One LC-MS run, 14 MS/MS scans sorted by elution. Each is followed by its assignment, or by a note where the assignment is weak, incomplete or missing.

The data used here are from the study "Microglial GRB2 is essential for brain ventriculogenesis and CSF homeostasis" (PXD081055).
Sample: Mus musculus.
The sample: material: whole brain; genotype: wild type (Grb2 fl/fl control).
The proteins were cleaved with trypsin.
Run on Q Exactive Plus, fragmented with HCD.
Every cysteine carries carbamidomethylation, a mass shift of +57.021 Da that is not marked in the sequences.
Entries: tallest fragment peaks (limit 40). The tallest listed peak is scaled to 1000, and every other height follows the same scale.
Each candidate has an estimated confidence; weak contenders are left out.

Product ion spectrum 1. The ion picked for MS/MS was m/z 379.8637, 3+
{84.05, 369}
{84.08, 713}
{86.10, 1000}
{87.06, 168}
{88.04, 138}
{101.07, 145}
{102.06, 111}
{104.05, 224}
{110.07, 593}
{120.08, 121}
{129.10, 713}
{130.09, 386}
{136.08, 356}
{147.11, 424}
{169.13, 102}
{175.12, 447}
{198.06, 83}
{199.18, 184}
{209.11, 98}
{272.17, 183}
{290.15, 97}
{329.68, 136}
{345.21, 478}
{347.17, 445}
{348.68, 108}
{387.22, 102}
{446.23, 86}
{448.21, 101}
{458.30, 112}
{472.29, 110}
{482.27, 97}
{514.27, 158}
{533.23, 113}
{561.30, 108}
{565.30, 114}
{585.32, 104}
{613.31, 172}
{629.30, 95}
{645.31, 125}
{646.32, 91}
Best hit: NAHIQQVGDR 0.60
Assigned peaks:
{84.05, 369} imm Q-NH3
{84.08, 713} ?
{86.10, 1000} imm L/I
{87.06, 168} a1
{88.04, 138} imm D
{101.07, 145} imm Q
{102.06, 111} ?
{104.05, 224} ?
{110.07, 593} imm H
{120.08, 121} ?
{129.10, 713} ?
{130.09, 386} ?
{136.08, 356} ?
{147.11, 424} ?
{169.13, 102} ?
{175.12, 447} y1
{198.06, 83} ?
{199.18, 184} ?
{209.11, 98} ?
{272.17, 183} ?
{290.15, 97} y2
{329.68, 136} ?
{345.21, 478} ?
{347.17, 445} y3
{348.68, 108} ?
{387.22, 102} ?
{446.23, 86} y4
{448.21, 101} ?
{458.30, 112} ?
{472.29, 110} ?
{482.27, 97} ?
{514.27, 158} ?
{533.23, 113} ?
{561.30, 108} ?
{565.30, 114} ?
{585.32, 104} ?
{613.31, 172} ?
{629.30, 95} ?
{645.31, 125} ?
{646.32, 91} ?

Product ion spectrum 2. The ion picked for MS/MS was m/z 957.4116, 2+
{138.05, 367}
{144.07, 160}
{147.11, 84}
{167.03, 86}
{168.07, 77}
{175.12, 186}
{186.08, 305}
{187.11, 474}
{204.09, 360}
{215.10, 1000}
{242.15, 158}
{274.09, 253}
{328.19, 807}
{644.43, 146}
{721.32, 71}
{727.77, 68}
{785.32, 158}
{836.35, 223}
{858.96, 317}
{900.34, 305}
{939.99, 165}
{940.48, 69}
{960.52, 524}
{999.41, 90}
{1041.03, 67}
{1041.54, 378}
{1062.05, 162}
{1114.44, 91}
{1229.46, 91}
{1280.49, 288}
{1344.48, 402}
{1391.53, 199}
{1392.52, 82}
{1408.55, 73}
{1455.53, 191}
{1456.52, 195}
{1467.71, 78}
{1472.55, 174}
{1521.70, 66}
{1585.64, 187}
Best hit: DVILQDDDVDCTM(+15.99)TEK via the M+1 peak 0.99
Theoretical neutral mass: 1911.8078 Da; Share of listed intensity explained: 54%; Protein's organism: Mus musculus; Order not fixed by the main ion series: D1-V2, C11-E15
Assigned peaks:
{138.05, 367} ?
{144.07, 160} ?
{147.11, 84} y1
{167.03, 86} ?
{168.07, 77} ?
{175.12, 186} ?
{186.08, 305} ?
{187.11, 474} a2
{204.09, 360} ?
{215.10, 1000} b2
{242.15, 158} LQ internal
{274.09, 253} ?
{328.19, 807} b3
{644.43, 146} ?
{721.32, 71} y6-CH4SO
{727.77, 68} y12-H2O²⁺
{785.32, 158} y6
{836.35, 223} y7-CH4SO
{858.96, 317} ?
{900.34, 305} y7
{939.99, 165} ?
{940.48, 69} ?
{960.52, 524} ?
{999.41, 90} y8
{1041.03, 67} ?
{1041.54, 378} ?
{1062.05, 162} ?
{1114.44, 91} y9
{1229.46, 91} y10
{1280.49, 288} y11-CH4SO
{1344.48, 402} y11
{1391.53, 199} ?
{1392.52, 82} ?
{1408.55, 73} y12-CH4SO
{1455.53, 191} y12-NH3
{1456.52, 195} ?
{1467.71, 78} ?
{1472.55, 174} y12
{1521.70, 66} ?
{1585.64, 187} y13

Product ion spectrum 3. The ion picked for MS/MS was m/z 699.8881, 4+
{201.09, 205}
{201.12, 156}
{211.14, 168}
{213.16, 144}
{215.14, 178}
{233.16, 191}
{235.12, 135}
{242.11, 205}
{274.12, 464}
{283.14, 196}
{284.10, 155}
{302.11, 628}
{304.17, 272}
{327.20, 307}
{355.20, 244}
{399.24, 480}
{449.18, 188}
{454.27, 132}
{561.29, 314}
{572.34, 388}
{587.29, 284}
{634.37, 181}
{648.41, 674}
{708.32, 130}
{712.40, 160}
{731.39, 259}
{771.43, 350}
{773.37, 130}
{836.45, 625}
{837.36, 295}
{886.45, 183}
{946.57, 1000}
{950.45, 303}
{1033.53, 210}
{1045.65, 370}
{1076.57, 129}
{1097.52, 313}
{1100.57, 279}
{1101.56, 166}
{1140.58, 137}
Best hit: AENGKLVIN(+0.98)GKPITIFQERDPTNIK 0.40
Assigned peaks:
{201.09, 205} b2
{201.12, 156} ?
{211.14, 168} ?
{213.16, 144} ?
{215.14, 178} ?
{233.16, 191} ?
{235.12, 135} ?
{242.11, 205} b5-NH3²⁺
{274.12, 464} ?
{283.14, 196} ?
{284.10, 155} ?
{302.11, 628} ?
{304.17, 272} ?
{327.20, 307} ?
{355.20, 244} ?
{399.24, 480} ?
{449.18, 188} ?
{454.27, 132} ?
{561.29, 314} ?
{572.34, 388} y5
{587.29, 284} ?
{634.37, 181} ?
{648.41, 674} ?
{708.32, 130} ?
{712.40, 160} b7
{731.39, 259} y12²⁺
{771.43, 350} ?
{773.37, 130} ?
{836.45, 625} y14²⁺
{837.36, 295} ?
{886.45, 183} ?
{946.57, 1000} ?
{950.45, 303} ?
{1033.53, 210} ?
{1045.65, 370} ?
{1076.57, 129} ?
{1097.52, 313} ?
{1100.57, 279} y9
{1101.56, 166} ?
{1140.58, 137} ?

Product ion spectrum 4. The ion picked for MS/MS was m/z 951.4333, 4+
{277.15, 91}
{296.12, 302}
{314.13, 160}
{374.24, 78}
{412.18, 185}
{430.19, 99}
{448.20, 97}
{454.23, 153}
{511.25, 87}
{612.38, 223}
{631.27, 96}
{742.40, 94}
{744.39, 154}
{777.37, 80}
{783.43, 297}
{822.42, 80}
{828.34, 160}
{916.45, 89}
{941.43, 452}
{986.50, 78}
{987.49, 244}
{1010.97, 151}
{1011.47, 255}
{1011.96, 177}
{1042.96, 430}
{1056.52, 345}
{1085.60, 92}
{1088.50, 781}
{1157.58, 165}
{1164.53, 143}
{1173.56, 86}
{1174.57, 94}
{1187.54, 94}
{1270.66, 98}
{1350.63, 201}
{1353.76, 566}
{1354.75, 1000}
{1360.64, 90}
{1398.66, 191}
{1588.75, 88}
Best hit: AVEFHEDLFPDTAGSVPASDAHM(+15.99)WWAGDNQQVQK via the M+3 peak 0.90
Theoretical neutral mass: 3798.7009 Da; Share of listed intensity explained: 43%; Protein's organism: Mus musculus; Order not fixed by the main ion series: A1-D7, P10-A13, G14-V16, P17-W24, G27-D28, N29-Q31, V32-K34
Assigned peaks:
{277.15, 91} ?
{296.12, 302} PDT-H2O internal
{314.13, 160} PDT internal
{374.24, 78} y3
{412.18, 185} ?
{430.19, 99} ?
{448.20, 97} ?
{454.23, 153} ?
{511.25, 87} ?
{612.38, 223} ?
{631.27, 96} ?
{742.40, 94} ?
{744.39, 154} y6
{777.37, 80} ?
{783.43, 297} ?
{822.42, 80} ?
{828.34, 160} b7
{916.45, 89} y8
{941.43, 452} b8
{986.50, 78} ?
{987.49, 244} y9
{1010.97, 151} y18-CH4SO²⁺
{1011.47, 255} y18-CH4SO²⁺ isotope
{1011.96, 177} ?
{1042.96, 430} y18²⁺
{1056.52, 345} ?
{1085.60, 92} ?
{1088.50, 781} b9
{1157.58, 165} ?
{1164.53, 143} y21²⁺
{1173.56, 86} y10
{1174.57, 94} y10 isotope
{1187.54, 94} ?
{1270.66, 98} ?
{1350.63, 201} ?
{1353.76, 566} ?
{1354.75, 1000} ?
{1360.64, 90} ?
{1398.66, 191} ?
{1588.75, 88} ?

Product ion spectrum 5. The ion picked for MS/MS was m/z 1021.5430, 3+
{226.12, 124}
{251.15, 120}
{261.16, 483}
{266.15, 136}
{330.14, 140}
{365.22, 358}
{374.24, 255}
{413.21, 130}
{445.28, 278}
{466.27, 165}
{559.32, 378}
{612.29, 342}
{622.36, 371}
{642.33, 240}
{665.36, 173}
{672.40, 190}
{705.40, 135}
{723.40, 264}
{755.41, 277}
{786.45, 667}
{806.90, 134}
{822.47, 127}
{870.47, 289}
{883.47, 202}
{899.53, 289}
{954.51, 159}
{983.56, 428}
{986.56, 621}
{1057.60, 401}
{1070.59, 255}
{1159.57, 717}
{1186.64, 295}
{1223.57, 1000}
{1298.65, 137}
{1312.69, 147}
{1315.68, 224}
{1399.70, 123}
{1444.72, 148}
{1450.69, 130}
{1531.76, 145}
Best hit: VDGSKPIWKYETGPGGTSRGKPAMGDVLR via the M+3 peak 0.60
Assigned peaks:
{226.12, 124} ?
{251.15, 120} ?
{261.16, 483} ?
{266.15, 136} ?
{330.14, 140} ?
{365.22, 358} ?
{374.24, 255} ?
{413.21, 130} ?
{445.28, 278} ?
{466.27, 165} ?
{559.32, 378} y5
{612.29, 342} ?
{622.36, 371} ?
{642.33, 240} ?
{665.36, 173} ?
{672.40, 190} ?
{705.40, 135} ?
{723.40, 264} ?
{755.41, 277} ?
{786.45, 667} ?
{806.90, 134} ?
{822.47, 127} ?
{870.47, 289} ?
{883.47, 202} b8
{899.53, 289} ?
{954.51, 159} ?
{983.56, 428} ?
{986.56, 621} y9
{1057.60, 401} ?
{1070.59, 255} ?
{1159.57, 717} ?
{1186.64, 295} ?
{1223.57, 1000} ?
{1298.65, 137} ?
{1312.69, 147} ?
{1315.68, 224} ?
{1399.70, 123} ?
{1444.72, 148} b13-NH3
{1450.69, 130} ?
{1531.76, 145} ?

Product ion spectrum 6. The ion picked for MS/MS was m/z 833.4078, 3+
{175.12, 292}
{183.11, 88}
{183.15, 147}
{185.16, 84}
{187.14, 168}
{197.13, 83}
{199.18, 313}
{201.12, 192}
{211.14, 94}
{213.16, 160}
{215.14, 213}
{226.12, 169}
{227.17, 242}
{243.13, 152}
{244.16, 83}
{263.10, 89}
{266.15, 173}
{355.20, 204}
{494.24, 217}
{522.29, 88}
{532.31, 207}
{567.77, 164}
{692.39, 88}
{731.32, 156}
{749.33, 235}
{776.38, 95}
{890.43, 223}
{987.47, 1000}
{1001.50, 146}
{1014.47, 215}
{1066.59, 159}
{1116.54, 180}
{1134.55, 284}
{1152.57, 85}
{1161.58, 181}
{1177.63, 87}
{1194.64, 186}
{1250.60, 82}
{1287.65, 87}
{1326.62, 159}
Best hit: GVGM(+15.99)GMTVPVSFALFPNEDGSLQK via the M+1 peak 0.45; or GVGMGM(+15.99)TVPVSFALFPNEDGSLQK via the M+1 peak 0.45
Localization is not certain.
Protein's organism: Mus musculus
Assigned peaks for the leading candidate:
{175.12, 292} ?
{183.11, 88} TV-H2O internal
{183.15, 147} ?
{185.16, 84} ?
{187.14, 168} ?
{197.13, 83} VP internal
{199.18, 313} ?
{201.12, 192} TV internal
{211.14, 94} ?
{213.16, 160} ?
{215.14, 213} ?
{226.12, 169} ?
{227.17, 242} ?
{243.13, 152} ?
{244.16, 83} ?
{263.10, 89} ?
{266.15, 173} ?
{355.20, 204} ?
{494.24, 217} y9²⁺
{522.29, 88} ?
{532.31, 207} y5
{567.77, 164} y10²⁺
{692.39, 88} ?
{731.32, 156} b8-H2O
{749.33, 235} b8
{776.38, 95} y7
{890.43, 223} y8
{987.47, 1000} y9
{1001.50, 146} ?
{1014.47, 215} b11-H2O
{1066.59, 159} ?
{1116.54, 180} y10-H2O
{1134.55, 284} y10
{1152.57, 85} ?
{1161.58, 181} ?
{1177.63, 87} ?
{1194.64, 186} ?
{1250.60, 82} b13
{1287.65, 87} ?
{1326.62, 159} ?

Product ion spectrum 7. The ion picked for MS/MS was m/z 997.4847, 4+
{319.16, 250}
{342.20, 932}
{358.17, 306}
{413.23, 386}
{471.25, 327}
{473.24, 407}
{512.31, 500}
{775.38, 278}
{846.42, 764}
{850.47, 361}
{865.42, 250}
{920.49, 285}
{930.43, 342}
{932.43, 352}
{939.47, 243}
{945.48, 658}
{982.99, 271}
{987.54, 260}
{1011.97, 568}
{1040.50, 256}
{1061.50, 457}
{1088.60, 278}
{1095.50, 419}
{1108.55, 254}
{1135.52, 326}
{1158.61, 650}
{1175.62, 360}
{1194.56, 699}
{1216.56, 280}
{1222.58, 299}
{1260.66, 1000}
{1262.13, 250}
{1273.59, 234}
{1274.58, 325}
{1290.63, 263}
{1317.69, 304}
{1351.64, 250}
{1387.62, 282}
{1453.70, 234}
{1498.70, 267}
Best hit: VEIVAINDPFIDLNYM(+15.99)VYMFQYDSTHGKFNGTVK via the M+2 peak 0.60; or VEIVAIN(+0.98)DPFIDLNYM(+15.99)VYMFQYDSTHGKFNGTVK via the M+1 peak 0.25
A deamidated peptide is hard to tell from a heavier isotope of the unmodified one.
Assigned peaks for the leading candidate:
{319.16, 250} ?
{342.20, 932} b3
{358.17, 306} ?
{413.23, 386} ?
{471.25, 327} ?
{473.24, 407} DPFI internal
{512.31, 500} b5
{775.38, 278} ?
{846.42, 764} ?
{850.47, 361} y8
{865.42, 250} ?
{920.49, 285} ?
{930.43, 342} y16²⁺
{932.43, 352} ?
{939.47, 243} ?
{945.48, 658} ?
{982.99, 271} ?
{987.54, 260} y9
{1011.97, 568} y17²⁺
{1040.50, 256} ?
{1061.50, 457} y18²⁺
{1088.60, 278} y10
{1095.50, 419} ?
{1108.55, 254} ?
{1135.52, 326} ?
{1158.61, 650} y11-NH3
{1175.62, 360} y11
{1194.56, 699} b30³⁺
{1216.56, 280} y20²⁺
{1222.58, 299} ?
{1260.66, 1000} ?
{1262.13, 250} ?
{1273.59, 234} y21²⁺
{1274.58, 325} ?
{1290.63, 263} y12
{1317.69, 304} ?
{1351.64, 250} ?
{1387.62, 282} y23²⁺
{1453.70, 234} y13
{1498.70, 267} ?

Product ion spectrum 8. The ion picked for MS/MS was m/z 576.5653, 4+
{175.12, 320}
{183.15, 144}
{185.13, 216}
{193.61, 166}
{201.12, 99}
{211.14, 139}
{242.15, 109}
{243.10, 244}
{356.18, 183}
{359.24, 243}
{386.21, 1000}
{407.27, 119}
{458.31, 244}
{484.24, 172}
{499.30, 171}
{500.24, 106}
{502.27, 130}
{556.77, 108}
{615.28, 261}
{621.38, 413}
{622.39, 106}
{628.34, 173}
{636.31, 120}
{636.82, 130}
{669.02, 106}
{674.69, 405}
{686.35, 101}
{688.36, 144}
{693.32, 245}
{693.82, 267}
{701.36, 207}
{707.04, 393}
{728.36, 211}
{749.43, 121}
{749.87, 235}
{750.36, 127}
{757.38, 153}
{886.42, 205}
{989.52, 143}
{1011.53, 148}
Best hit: LAPPLVTLLSGEPEVQYVALR with a potassium ion in place of a proton (+37.956 Da) (unlocalised) 0.90
Protein's organism: Mus musculus
Assigned peaks:
{175.12, 320} y1
{183.15, 144} ?
{185.13, 216} b2
{193.61, 166} ?
{201.12, 99} ?
{211.14, 139} ?
{242.15, 109} ?
{243.10, 244} ?
{356.18, 183} ?
{359.24, 243} y3
{386.21, 1000} ?
{407.27, 119} PPLV internal
{458.31, 244} y4
{484.24, 172} ?
{499.30, 171} ?
{500.24, 106} ?
{502.27, 130} ?
{556.77, 108} y9²⁺
{615.28, 261} ?
{621.38, 413} y5
{622.39, 106} ?
{628.34, 173} ?
{636.31, 120} ?
{636.82, 130} ?
{669.02, 106} ?
{674.69, 405} ?
{686.35, 101} ?
{688.36, 144} ?
{693.32, 245} y12²⁺
{693.82, 267} y12²⁺ isotope
{701.36, 207} ?
{707.04, 393} ?
{728.36, 211} ?
{749.43, 121} y6
{749.87, 235} y13²⁺
{750.36, 127} ?
{757.38, 153} ?
{886.42, 205} ?
{989.52, 143} ?
{1011.53, 148} y18²⁺

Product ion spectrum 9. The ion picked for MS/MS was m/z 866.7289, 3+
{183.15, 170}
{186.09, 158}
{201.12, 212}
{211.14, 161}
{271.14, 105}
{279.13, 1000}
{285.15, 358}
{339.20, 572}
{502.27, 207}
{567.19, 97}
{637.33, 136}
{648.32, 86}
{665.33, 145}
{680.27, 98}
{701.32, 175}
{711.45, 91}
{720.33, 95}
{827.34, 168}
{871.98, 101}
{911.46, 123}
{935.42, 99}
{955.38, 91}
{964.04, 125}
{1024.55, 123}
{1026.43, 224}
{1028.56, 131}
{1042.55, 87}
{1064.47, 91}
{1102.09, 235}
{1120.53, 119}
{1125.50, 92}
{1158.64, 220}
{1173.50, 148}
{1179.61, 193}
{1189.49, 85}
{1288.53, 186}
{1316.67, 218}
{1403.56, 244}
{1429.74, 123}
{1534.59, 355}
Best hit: VGNIEYFGMGGYYGFPLQYYPY 0.60
Assigned peaks:
{183.15, 170} ?
{186.09, 158} ?
{201.12, 212} ?
{211.14, 161} ?
{271.14, 105} b3
{279.13, 1000} y2
{285.15, 358} ?
{339.20, 572} ?
{502.27, 207} ?
{567.19, 97} ?
{637.33, 136} ?
{648.32, 86} ?
{665.33, 145} ?
{680.27, 98} ?
{701.32, 175} ?
{711.45, 91} ?
{720.33, 95} ?
{827.34, 168} ?
{871.98, 101} ?
{911.46, 123} ?
{935.42, 99} ?
{955.38, 91} ?
{964.04, 125} ?
{1024.55, 123} ?
{1026.43, 224} ?
{1028.56, 131} ?
{1042.55, 87} ?
{1064.47, 91} ?
{1102.09, 235} ?
{1120.53, 119} ?
{1125.50, 92} b11
{1158.64, 220} ?
{1173.50, 148} ?
{1179.61, 193} ?
{1189.49, 85} ?
{1288.53, 186} ?
{1316.67, 218} ?
{1403.56, 244} ?
{1429.74, 123} ?
{1534.59, 355} ?

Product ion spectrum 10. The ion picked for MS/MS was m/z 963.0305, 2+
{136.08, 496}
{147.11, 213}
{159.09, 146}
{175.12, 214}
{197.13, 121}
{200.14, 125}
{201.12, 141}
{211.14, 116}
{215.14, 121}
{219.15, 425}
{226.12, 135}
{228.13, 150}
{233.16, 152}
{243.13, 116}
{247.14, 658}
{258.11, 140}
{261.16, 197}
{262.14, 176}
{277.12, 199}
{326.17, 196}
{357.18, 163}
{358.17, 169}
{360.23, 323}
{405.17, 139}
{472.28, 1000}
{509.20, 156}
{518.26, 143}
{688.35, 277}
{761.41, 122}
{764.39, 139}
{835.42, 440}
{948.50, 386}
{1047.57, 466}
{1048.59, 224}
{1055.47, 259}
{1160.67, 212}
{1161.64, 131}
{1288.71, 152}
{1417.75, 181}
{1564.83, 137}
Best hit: VFLFEQIVIFSEPLDK via the M+1 peak 0.99
Theoretical neutral mass: 1923.0394 Da; Share of listed intensity explained: 66%; Protein's organism: Mus musculus; Order not fixed by the main ion series: V1-F2, S11-E12, P13-L14
Assigned peaks:
{136.08, 496} ?
{147.11, 213} y1
{159.09, 146} ?
{175.12, 214} ?
{197.13, 121} ?
{200.14, 125} ?
{201.12, 141} ?
{211.14, 116} PL internal
{215.14, 121} ?
{219.15, 425} a2
{226.12, 135} ?
{228.13, 150} ?
{233.16, 152} FL-CO internal
{243.13, 116} ?
{247.14, 658} b2
{258.11, 140} EQ internal
{261.16, 197} FL internal
{262.14, 176} y2
{277.12, 199} FE internal
{326.17, 196} PLD internal
{357.18, 163} ?
{358.17, 169} ?
{360.23, 323} b3
{405.17, 139} FEQ internal
{472.28, 1000} y4
{509.20, 156} ?
{518.26, 143} LFEQ internal
{688.35, 277} y6
{761.41, 122} ?
{764.39, 139} b6
{835.42, 440} y7
{948.50, 386} y8
{1047.57, 466} y9
{1048.59, 224} ?
{1055.47, 259} ?
{1160.67, 212} ?
{1161.64, 131} ?
{1288.71, 152} y11
{1417.75, 181} y12
{1564.83, 137} y13

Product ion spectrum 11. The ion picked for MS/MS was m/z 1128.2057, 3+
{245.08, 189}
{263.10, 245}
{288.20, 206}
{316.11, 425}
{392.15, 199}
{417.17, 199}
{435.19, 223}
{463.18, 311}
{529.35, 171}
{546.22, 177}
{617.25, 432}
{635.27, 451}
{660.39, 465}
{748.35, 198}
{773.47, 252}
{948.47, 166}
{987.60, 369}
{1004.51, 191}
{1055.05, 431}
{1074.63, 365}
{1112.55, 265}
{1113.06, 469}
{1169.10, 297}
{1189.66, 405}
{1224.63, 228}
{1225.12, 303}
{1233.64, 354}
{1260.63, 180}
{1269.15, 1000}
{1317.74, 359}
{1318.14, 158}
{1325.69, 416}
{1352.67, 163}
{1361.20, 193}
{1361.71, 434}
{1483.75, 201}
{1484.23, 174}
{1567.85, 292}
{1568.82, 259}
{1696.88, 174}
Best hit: TAFDEAIAELDTLS(+79.97)EESYKDSTLIMQLLR 0.60; or TAFDEAIAELDT(+79.97)LSEESYKDSTLIMQLLR 0.35
Localization is not certain.
Protein's organism: Mus musculus
Assigned peaks for the leading candidate:
{245.08, 189} DE internal
{263.10, 245} FD internal
{288.20, 206} y2
{316.11, 425} DEA internal
{392.15, 199} FDE internal
{417.17, 199} b4-H2O
{435.19, 223} b4
{463.18, 311} AFDE internal
{529.35, 171} y4
{546.22, 177} b5-H2O
{617.25, 432} b6-H2O
{635.27, 451} b6
{660.39, 465} y5
{748.35, 198} b7
{773.47, 252} y6
{948.47, 166} ?
{987.60, 369} y8
{1004.51, 191} y17-H3PO4²⁺
{1055.05, 431} y18-H3PO4²⁺
{1074.63, 365} y9
{1112.55, 265} y19-H3PO4²⁺
{1113.06, 469} y19-H3PO4²⁺ isotope
{1169.10, 297} y20-H3PO4²⁺
{1189.66, 405} y10
{1224.63, 228} ?
{1225.12, 303} ?
{1233.64, 354} y21-H3PO4²⁺
{1260.63, 180} ?
{1269.15, 1000} y22-H3PO4²⁺
{1317.74, 359} y11
{1318.14, 158} y22²⁺
{1325.69, 416} y23-H3PO4²⁺
{1352.67, 163} ?
{1361.20, 193} y24-H3PO4²⁺
{1361.71, 434} y24-H3PO4²⁺ isotope
{1483.75, 201} ?
{1484.23, 174} ?
{1567.85, 292} y13
{1568.82, 259} ?
{1696.88, 174} y14

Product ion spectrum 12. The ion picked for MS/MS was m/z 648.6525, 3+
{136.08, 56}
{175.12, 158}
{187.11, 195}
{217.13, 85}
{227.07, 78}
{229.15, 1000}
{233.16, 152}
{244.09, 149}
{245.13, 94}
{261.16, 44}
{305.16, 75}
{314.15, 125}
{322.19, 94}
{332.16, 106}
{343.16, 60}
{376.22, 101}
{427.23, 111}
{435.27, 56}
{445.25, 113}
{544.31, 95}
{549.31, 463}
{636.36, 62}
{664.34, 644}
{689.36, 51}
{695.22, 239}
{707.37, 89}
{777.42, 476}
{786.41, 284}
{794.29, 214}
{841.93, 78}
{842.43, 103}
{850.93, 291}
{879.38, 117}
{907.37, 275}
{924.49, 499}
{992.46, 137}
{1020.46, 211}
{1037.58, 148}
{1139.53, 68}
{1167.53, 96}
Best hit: DQEGQDVLLFIDNIFR and a sodium ion in place of a proton (+21.982 Da), position not fixed by the fragments 0.90
Protein's organism: Mus musculus
Assigned peaks:
{136.08, 56} ?
{175.12, 158} y1
{187.11, 195} ?
{217.13, 85} ?
{227.07, 78} b2-NH3
{229.15, 1000} ?
{233.16, 152} LF-CO internal
{244.09, 149} b2
{245.13, 94} ?
{261.16, 44} LF internal
{305.16, 75} y2-NH3
{314.15, 125} ?
{322.19, 94} y2
{332.16, 106} ?
{343.16, 60} IDN internal
{376.22, 101} ?
{427.23, 111} ?
{435.27, 56} y3
{445.25, 113} ?
{544.31, 95} ?
{549.31, 463} y4
{636.36, 62} ?
{664.34, 644} y5
{689.36, 51} ?
{695.22, 239} b6
{707.37, 89} ?
{777.42, 476} y6
{786.41, 284} y13²⁺
{794.29, 214} b7
{841.93, 78} y14-H2O²⁺
{842.43, 103} y14-NH3²⁺
{850.93, 291} y14²⁺
{879.38, 117} a8
{907.37, 275} b8
{924.49, 499} y7
{992.46, 137} a9
{1020.46, 211} b9
{1037.58, 148} y8
{1139.53, 68} a10
{1167.53, 96} b10

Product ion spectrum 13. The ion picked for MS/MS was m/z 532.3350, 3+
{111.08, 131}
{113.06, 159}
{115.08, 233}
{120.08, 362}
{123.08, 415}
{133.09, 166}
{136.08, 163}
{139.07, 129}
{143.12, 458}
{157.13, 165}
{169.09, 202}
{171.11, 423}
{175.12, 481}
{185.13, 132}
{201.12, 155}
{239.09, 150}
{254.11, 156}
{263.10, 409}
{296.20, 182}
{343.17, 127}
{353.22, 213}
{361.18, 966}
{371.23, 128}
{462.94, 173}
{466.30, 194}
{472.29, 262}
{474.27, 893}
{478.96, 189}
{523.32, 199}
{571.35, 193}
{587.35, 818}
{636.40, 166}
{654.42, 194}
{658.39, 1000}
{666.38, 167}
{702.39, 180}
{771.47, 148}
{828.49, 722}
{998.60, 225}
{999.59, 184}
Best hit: VALSLLGIGLALLGER 0.99
Theoretical neutral mass: 1593.9818 Da; Precursor error: +0.9 ppm; Share of listed intensity explained: 63%; Protein's organism: Mus musculus; Cleavage: one end was not made by the enzyme; Order not fixed by the main ion series: V1-A2, L3-S4, G14-E15
Assigned peaks:
{111.08, 131} ?
{113.06, 159} ?
{115.08, 233} ?
{120.08, 362} ?
{123.08, 415} ?
{133.09, 166} ?
{136.08, 163} ?
{139.07, 129} ?
{143.12, 458} a2
{157.13, 165} AL-CO internal
{169.09, 202} ?
{171.11, 423} b2
{175.12, 481} y1
{185.13, 132} AL internal
{201.12, 155} LS internal
{239.09, 150} ?
{254.11, 156} ?
{263.10, 409} ?
{296.20, 182} ?
{343.17, 127} y3-H2O
{353.22, 213} b4-H2O
{361.18, 966} y3
{371.23, 128} b4
{462.94, 173} ?
{466.30, 194} b5-H2O
{472.29, 262} ?
{474.27, 893} y4
{478.96, 189} ?
{523.32, 199} ?
{571.35, 193} ?
{587.35, 818} y5
{636.40, 166} b7-H2O
{654.42, 194} b7
{658.39, 1000} y6
{666.38, 167} ?
{702.39, 180} ?
{771.47, 148} y7
{828.49, 722} y8
{998.60, 225} y10
{999.59, 184} ?

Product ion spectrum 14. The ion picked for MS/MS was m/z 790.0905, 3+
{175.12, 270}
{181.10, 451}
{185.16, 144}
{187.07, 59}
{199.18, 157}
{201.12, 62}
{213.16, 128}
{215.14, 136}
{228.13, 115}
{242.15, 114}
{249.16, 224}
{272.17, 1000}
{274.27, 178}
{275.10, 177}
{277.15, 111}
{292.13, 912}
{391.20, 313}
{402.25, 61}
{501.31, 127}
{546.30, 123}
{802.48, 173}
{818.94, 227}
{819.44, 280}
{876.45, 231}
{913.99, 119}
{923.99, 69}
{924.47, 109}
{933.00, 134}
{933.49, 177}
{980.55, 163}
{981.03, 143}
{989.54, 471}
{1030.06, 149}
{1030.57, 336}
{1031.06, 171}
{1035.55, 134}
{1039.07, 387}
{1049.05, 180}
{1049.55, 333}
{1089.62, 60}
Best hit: no confident match